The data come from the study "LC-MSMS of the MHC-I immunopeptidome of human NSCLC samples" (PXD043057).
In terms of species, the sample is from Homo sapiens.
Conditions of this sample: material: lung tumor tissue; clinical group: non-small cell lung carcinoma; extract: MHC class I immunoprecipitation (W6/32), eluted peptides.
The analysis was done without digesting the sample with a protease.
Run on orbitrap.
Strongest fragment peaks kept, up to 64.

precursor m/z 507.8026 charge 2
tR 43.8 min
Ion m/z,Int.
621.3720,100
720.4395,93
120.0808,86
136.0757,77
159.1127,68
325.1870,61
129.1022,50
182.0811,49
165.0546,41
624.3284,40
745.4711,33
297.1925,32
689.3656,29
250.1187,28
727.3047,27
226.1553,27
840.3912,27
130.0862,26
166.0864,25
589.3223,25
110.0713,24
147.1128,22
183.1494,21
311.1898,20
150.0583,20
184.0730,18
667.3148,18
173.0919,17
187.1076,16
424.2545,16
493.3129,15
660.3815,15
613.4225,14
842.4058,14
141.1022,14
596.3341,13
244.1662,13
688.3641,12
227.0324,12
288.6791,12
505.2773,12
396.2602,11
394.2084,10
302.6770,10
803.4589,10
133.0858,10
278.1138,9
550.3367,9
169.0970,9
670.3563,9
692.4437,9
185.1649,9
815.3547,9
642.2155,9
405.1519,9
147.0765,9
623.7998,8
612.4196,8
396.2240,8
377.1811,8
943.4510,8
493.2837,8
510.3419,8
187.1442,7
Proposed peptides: {"APKPVQVLY": 0.55, "APKVPQVLY": 0.40}
Two adjacent residues could be the other way round.
Neutral mass: 1013.591 Da
What each peak is (top candidate):
mz,ion
136.0757,Y immonium
141.1022,a2
169.0970,b2
182.0811,y1
297.1925,b3
302.6770,b6-NH3^2
311.1898,b6^2
325.1870,int. PVQ
424.2545,int. PVQV
493.3129,b5
550.3367,int. PKPVQ
621.3720,b6
692.4437,a7
720.4395,b7